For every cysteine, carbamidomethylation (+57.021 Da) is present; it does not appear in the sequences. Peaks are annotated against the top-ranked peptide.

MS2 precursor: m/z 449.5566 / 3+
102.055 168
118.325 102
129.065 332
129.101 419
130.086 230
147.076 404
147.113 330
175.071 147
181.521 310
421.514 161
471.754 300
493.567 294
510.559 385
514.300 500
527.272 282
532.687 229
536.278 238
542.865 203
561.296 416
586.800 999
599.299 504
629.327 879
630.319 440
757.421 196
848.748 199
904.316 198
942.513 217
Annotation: 147.113 = y1 +K, 514.300 = y6, 629.327 = y7 +N(+0.98), 757.421 = y8 +K, 942.513 = y10 +NA, 471.754 = y10^2, 536.278 = y11^2 +E, 586.800 = y12^2 +T, 630.319 = y13^2 +S, 175.071 = b2 +SS, 129.101 = y1-18, 130.086 = y1-17, 527.272 = y11-18^2, 147.076 = a2, 102.055 = Imm-E
Peptide: SSTENAKN(+0.98)GGGPVK
Chance of being right: 0.99
Chemical formula: C54H91N17O23; Error: +0.4 ppm; Explained intensity: 63%; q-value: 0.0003; From protein: Allyl alcohol dehydrogenase-like protein (KIW84_025105, A0A9D4YIK9); Species: Pisum sativum; Order not shown by the fragments: N5-A6, G9-V13

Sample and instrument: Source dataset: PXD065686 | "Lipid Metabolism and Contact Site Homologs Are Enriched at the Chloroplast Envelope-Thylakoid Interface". The sample was obtained from Lathyrus oleraceus. Experimental condition: material: chloroplast membrane fraction; extract: sucrose gradient membrane fraction, in-gel tryptic digest. The protease used was trypsin. The peptides were measured on Orbitrap Eclipse.